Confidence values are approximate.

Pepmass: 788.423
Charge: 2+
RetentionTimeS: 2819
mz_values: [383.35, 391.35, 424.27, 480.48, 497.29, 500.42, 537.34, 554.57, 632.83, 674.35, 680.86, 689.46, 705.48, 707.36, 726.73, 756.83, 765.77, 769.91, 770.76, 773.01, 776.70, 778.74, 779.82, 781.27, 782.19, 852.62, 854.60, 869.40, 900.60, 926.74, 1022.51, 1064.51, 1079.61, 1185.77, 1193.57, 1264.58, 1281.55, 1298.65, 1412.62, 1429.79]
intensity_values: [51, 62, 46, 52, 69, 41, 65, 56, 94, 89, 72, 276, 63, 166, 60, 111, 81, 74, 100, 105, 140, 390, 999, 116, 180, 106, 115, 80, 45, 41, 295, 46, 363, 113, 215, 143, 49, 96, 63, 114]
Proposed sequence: VVIANGPAFGC[Carbamidomethyl]VLMK
Probability: 0.99
Molecular formula: C71H118N18O18S2; Monoisotopic mass: 1574.8313 Da; Bond coverage: 10 of 14; Residues whose order the peaks leave open: V1-I3, P7-A8, C11-V12
Ions assigned:
391.35	y3
707.36	y6
854.60	y7
1022.51	y9
1079.61	y10
1193.57	y11
1264.58	y12
632.83	y12(2+)
383.35	b4
497.29	b5
554.57	b6
869.40	b9
926.74	b10
1185.77	b12
1298.65	b13
1429.79	b14
480.48	b5-NH3
537.34	b6-NH3
705.48	b8-NH3
852.62	b9-NH3
1281.55	b13-NH3
1412.62	b14-NH3
689.46	y13(2+) or y6-H2O
779.82	precursor-H2O(2+)

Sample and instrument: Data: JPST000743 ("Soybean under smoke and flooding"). Gel-free/label-free proteomics of soybean root including hypocotyl; protein extraction, tryptic digestion, nanoLC-MS/MS on an LTQ Orbitrap. The sample: organism: Glycine max. The peptides result from digestion with trypsin. Analysis was carried out on LTQ Orbitrap. Expect fragment mass errors of up to 0.5 m/z.